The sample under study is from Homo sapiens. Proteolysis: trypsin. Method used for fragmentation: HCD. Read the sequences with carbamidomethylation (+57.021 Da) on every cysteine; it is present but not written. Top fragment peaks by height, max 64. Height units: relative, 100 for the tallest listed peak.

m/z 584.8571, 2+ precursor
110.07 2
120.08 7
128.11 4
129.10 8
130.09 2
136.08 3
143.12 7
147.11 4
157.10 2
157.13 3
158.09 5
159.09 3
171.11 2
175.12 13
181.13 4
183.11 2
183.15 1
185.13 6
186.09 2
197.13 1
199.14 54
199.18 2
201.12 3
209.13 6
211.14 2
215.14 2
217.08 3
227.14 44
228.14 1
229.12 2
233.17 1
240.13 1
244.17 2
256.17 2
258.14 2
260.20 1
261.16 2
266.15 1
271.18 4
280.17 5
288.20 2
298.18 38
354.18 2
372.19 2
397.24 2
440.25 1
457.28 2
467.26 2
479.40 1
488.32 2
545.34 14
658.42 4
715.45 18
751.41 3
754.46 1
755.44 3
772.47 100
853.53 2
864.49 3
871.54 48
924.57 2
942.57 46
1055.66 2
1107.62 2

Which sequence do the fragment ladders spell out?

The neutral mass of the precursor (m/z 584.8571, 2+) is 1167.700 Da.

With water plus a proton (19.018) as the starting point, the y ladder from the C-terminus reads:
y1 175.12: +156.10 = R
y2 288.20: +113.08 = L/I
y4 488.32: +200.12 = tentatively L/I + S, or T + V, order unknown
y5 545.34: +57.02 = G
y6 658.42: +113.08 = L/I
y7 715.45: +57.03 = G
y8 772.47: +57.02 = G
y9 871.54: +99.07 = V
y10 942.57: +71.03 = A
y11 1055.66: +113.09 = L/I
Difference between MH+ and the last y ion: 113.05 = A with the terminal +42.01

The b ladder begins at 1.007 (a proton) and is read from the N-terminus:
b ion 227.14: +226.13 = residues left unassigned
b ion 298.18: +71.04 = A
b ion 397.24: +99.06 = V

What the steps support is (ac)-ALAVGGLG<200.12>LR; they leave the rest open. Any L could be I.

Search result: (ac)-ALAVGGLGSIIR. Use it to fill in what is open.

Gap 200.12 -> SI (200.116)
Peptide mass: 1167.698 Da (calculated).

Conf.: 99%
Annotated peaks: 129.10 = internal-VG-CO | 143.12 = internal-AV-CO | 157.10 = internal-VG | 157.13 = internal-LA-CO | 158.09 = y1-NH3 | 171.11 = internal-AV | 175.12 = y1 | 183.11 = internal-SI-H2O | 185.13 = internal-LA | 199.14 = a2 | 201.12 = internal-SI | 209.13 = b2-H2O | 227.14 = b2 | 228.14 = internal-AVG | 240.13 = internal-LGS-H2O | 258.14 = internal-LGS | 271.18 = y2-NH3 | 280.17 = b3-H2O | 288.20 = y2 | 298.18 = b3 | 397.24 = b4 | 488.32 = y4 | 545.34 = y5 | 658.42 = y6 | 715.45 = y7 | 754.46 = y8-H2O | 755.44 = y8-NH3 | 772.47 = y8 | 853.53 = y9-H2O | 871.54 = y9 | 924.57 = y10-H2O | 942.57 = y10 | 1055.66 = y11